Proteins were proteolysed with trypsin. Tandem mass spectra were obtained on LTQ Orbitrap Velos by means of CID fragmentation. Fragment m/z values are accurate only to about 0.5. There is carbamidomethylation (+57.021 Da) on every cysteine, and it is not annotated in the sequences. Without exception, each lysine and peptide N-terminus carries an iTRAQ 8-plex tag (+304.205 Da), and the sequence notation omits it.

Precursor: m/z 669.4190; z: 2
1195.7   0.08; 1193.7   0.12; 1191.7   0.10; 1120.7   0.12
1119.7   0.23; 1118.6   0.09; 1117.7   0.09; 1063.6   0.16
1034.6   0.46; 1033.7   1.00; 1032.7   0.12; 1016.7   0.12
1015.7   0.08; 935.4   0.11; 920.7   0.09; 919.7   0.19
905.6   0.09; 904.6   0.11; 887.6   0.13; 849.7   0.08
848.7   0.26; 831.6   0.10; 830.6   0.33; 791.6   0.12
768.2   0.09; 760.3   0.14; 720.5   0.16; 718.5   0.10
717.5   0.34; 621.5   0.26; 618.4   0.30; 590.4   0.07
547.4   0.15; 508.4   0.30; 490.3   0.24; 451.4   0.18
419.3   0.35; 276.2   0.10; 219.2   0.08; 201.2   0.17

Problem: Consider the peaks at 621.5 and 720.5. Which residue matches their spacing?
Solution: That is a gap of 99.0, so it matches valine (V) (residue mass 99.1).

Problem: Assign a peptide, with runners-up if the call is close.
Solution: NAGAVIGK
Assignment confidence: firm, 99%
Also possible: n/a

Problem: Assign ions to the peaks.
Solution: 419.3: b1, 717.5: b5, 830.6: b6, 618.4: b4, 508.4: y2, 848.7: y6, 621.5: y3, 490.3: b2, 919.7: y7, 451.4: y1, 720.5: y4, 547.4: b3, 887.6: b7, 791.6: y5, 718.5: b5 isotope, 831.6: b6 isotope, 920.7: y7 isotope, 849.7: y6 isotope, 590.4: a4